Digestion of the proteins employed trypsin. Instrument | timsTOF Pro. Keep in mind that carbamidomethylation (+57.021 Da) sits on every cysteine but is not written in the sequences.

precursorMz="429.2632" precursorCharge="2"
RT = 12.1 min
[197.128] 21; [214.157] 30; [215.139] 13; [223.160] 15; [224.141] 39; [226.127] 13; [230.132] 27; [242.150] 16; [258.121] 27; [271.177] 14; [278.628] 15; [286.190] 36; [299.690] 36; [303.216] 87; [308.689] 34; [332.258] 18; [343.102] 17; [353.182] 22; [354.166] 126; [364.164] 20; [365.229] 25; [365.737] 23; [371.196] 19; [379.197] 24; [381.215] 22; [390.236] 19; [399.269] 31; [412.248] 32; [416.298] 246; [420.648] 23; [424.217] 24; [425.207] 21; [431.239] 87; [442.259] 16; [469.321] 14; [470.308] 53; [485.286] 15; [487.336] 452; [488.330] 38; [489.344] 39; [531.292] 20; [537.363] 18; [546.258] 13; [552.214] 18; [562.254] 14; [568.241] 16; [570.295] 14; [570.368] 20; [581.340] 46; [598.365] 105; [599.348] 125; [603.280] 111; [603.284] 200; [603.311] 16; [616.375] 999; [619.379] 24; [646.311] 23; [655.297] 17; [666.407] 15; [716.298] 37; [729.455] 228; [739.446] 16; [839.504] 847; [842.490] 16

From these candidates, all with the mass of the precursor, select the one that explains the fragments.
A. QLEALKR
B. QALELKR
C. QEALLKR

A. Matched b and y ions per candidate: 9 for A, 4 for B and 4 for C.

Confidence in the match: 95%
Annotation: y2 = 303.216, y3 = 416.298, y4 = 487.336, y5 = 616.375, y5++ = 308.689, y6 = 729.455, y6++ = 365.229, b2 = 242.150, b3 = 371.196, y2-NH3 = 286.190, y3-NH3 = 399.269, y4-H2O = 469.321, y4-NH3 = 470.308, y5-H2O = 598.365, y5-NH3 = 599.348, y5-H2O++ = 299.690, b2-H2O = 224.141, b3-H2O = 353.182, b3-NH3 = 354.166, b4-H2O = 424.217, b4-NH3 = 425.207, a2 = 214.157